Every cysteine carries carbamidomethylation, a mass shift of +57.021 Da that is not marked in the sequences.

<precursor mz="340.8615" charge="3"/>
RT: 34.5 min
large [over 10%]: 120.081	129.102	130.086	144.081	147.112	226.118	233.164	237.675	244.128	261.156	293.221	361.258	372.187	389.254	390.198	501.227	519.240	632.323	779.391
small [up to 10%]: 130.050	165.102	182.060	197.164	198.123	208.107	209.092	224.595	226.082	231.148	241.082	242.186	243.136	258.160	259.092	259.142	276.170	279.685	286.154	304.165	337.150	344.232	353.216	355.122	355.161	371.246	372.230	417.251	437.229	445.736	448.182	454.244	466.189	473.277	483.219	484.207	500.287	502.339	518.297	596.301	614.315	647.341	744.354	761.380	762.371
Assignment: LKFLEENK
Certainty: 0.99
Other candidates: none close
Molecular formula: C47H77N11O14; Share of listed intensity explained: 62%; Backbone bonds with an ion: 7 of 7
Peak assignments: immonium F 120.081 | y1-H2O+ 129.102 | y1-NH3+ 130.086 | y1+ 147.112 | internal EE-H2O 241.082 | b2+ 242.186 | y2-NH3+ 244.128 | internal EE 259.092 | y2+ 261.156 | internal KF 276.170 | a3+ 361.258 | b3-H2O+ 371.246 | y3-H2O+ 372.187 | b3-NH3+ 372.230 | b3+ 389.254 | y3+ 390.198 | y7-NH3++ 445.736 | y7++ 454.244 | y4-H2O+ 501.227 | b4+ 502.339 | internal KFLE 518.297 | y4+ 519.240 | y5-H2O+ 614.315 | y5+ 632.323 | y6-H2O+ 761.380 | y6-NH3+ 762.371 | y6+ 779.391

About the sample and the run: Sampled organism(s): Homo sapiens. Protein digestion was performed with trypsin. MS2 fragmentation method: HCD.